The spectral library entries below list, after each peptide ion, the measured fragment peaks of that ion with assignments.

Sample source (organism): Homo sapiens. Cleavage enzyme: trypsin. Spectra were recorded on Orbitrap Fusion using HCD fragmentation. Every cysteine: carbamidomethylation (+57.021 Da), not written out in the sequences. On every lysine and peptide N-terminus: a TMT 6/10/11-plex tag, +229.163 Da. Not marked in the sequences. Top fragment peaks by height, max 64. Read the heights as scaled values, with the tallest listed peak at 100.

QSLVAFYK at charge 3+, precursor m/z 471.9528
x 101.071 | y 7 | ann Q immonium
x 101.116 | y 33
x 110.071 | y 12
x 115.087 | y 11
x 143.081 | y 14
x 167.081 | y 32
x 169.097 | y 7
x 173.457 | y 40
x 184.108 | y 32
x 203.158 | y 10
x 212.103 | y 98
x 214.119 | y 25
x 223.661 | y 10
x 230.170 | y 35 | ann intact tag
x 237.168 | y 35
x 248.181 | y 8
x 257.125 | y 12
x 263.152 | y 8
x 263.656 | y 14
x 265.679 | y 7
x 277.163 | y 22
x 279.676 | y 8
x 285.156 | y 9
x 288.189 | y 7
x 317.202 | y 9
x 329.209 | y 8
x 342.715 | y 10
x 348.254 | y 11
x 349.263 | y 16
x 376.276 | y 45 | ann y1
x 379.224 | y 9 | ann y4++
x 392.721 | y 7
x 416.242 | y 14
x 417.239 | y 27
x 418.248 | y 62
x 444.308 | y 22
x 445.261 | y 98 | ann b2
x 445.307 | y 52
x 446.315 | y 100
x 503.338 | y 9
x 520.840 | y 9
x 529.325 | y 13
x 530.319 | y 10
x 530.351 | y 17 | ann a3
x 531.330 | y 41
x 544.365 | y 11
x 548.357 | y 7
x 558.345 | y 73 | ann b3
x 571.328 | y 11
x 575.015 | y 7
x 575.347 | y 22
x 587.372 | y 22
x 598.339 | y 20
x 656.404 | y 12
x 657.413 | y 17 | ann b4
x 658.404 | y 32
x 659.390 | y 51
x 684.425 | y 49
x 686.403 | y 90 | ann y3
x 712.418 | y 9
x 728.420 | y 10
x 729.436 | y 21
x 730.428 | y 38
x 757.441 | y 53 | ann y4
ID confidence: strong